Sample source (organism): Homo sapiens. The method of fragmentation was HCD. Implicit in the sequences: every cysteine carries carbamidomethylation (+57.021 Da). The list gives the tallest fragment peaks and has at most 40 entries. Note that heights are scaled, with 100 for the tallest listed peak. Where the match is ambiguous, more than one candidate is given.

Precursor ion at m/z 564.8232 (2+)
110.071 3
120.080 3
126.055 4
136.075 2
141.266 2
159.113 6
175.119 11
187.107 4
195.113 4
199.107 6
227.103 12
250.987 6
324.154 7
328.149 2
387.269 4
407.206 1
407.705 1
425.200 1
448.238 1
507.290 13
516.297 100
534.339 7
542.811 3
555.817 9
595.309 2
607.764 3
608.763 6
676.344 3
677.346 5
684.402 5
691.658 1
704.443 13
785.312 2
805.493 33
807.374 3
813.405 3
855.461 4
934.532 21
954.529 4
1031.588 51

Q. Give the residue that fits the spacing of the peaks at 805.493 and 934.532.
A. gap=129.039; residue=glutamate (E); residue mass=129.043

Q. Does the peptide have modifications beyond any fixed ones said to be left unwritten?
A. No.

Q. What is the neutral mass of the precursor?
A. Using (m/z − 1.00728) × 2, the mass is 1127.632 Da.

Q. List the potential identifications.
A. PPETGLFLVR
Estimated confidence: 99%

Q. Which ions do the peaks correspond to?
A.
| m/z | ion |
|---|---|
| 120.080 | Imm-F |
| 175.119 | y1 |
| 195.113 | b2 |
| 199.107 | internal PE-CO |
| 227.103 | internal PE |
| 324.154 | b3 |
| 328.149 | internal PET |
| 387.269 | y3 |
| 425.200 | b4 |
| 507.290 | y9-H2O++ |
| 516.297 | y9++ |
| 534.339 | y4 |
| 555.817 | p-H2O++ |
| 595.309 | b6 |
| 704.443 | y6 |
| 805.493 | y7 |
| 855.461 | b8 |
| 934.532 | y8 |
| 954.529 | b9 |
| 1031.588 | y9 |

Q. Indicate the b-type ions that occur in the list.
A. b2, b3, b4, b6, b8 and b9.

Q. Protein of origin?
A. Tyrosine-protein kinase CSK (CSK, P41240), residues 98 to 107.

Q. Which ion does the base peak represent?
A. The peak at m/z 516.297 is assigned to y9++, which represents the last 9 residues (PETGLFLVR), charge 2+.